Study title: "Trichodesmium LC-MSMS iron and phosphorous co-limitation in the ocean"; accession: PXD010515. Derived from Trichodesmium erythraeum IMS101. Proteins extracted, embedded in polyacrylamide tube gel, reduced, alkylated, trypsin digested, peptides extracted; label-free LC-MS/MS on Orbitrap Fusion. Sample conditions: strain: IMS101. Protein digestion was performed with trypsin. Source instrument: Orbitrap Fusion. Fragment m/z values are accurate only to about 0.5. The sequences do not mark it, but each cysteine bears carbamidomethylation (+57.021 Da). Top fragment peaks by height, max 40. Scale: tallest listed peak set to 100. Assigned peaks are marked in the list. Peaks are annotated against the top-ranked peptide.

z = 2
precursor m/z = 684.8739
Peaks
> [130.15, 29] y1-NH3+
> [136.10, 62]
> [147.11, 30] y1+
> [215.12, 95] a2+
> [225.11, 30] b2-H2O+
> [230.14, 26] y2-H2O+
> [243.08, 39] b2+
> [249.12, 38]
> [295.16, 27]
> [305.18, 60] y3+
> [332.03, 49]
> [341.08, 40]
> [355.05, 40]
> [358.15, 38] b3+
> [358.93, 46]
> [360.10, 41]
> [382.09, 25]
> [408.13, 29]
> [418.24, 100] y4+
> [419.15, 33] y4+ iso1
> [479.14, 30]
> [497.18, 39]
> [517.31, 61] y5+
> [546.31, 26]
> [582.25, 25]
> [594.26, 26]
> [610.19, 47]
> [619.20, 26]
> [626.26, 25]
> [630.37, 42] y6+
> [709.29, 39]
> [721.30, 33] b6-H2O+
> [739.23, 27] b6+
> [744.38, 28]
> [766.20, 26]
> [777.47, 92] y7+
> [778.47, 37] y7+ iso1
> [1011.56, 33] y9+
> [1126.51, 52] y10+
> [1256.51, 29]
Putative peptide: IEDSFFLVIGTK [99%]
Chemical formula: C65H101N13O19
Calculated monoisotopic mass: 1367.7337 Da
Precursor error: -0.3 ppm
Share of listed intensity explained: 53%
Backbone bonds with an ion: 8 of 11